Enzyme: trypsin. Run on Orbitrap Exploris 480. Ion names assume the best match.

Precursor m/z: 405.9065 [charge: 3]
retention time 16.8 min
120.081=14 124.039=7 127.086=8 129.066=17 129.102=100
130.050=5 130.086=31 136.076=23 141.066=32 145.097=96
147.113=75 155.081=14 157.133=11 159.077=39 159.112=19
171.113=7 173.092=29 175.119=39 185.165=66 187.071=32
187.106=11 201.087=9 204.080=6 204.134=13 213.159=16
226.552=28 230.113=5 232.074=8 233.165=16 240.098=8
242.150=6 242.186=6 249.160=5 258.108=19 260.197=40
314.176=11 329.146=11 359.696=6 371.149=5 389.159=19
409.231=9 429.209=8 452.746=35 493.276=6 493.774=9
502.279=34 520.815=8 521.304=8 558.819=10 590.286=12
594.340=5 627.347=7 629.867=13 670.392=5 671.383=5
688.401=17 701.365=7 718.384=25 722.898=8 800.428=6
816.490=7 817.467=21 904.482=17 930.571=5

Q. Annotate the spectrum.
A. y1-H2O 129.102, y1-NH3 130.086, y1 147.113, a2 185.165, y2-NH3 187.106, y2 204.134, b2 213.159, y6++ 359.696, y7++ 409.231, y8++ 452.746, y9-H2O++ 493.276, y9++ 502.279, y10++ 558.819, y5 590.286, y6-NH3 701.365, y6 718.384, y7-NH3 800.428, y8 904.482

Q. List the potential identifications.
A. VIVSVKDRDGK [99%]

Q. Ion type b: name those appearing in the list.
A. b2.

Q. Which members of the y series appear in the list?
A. y1, y2, y5, y6, y7, y8, y9 and y10.

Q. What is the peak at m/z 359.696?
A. The signal at m/z 359.696 corresponds to y6++, namely the last 6 residues (KDRDGK), charge 2+.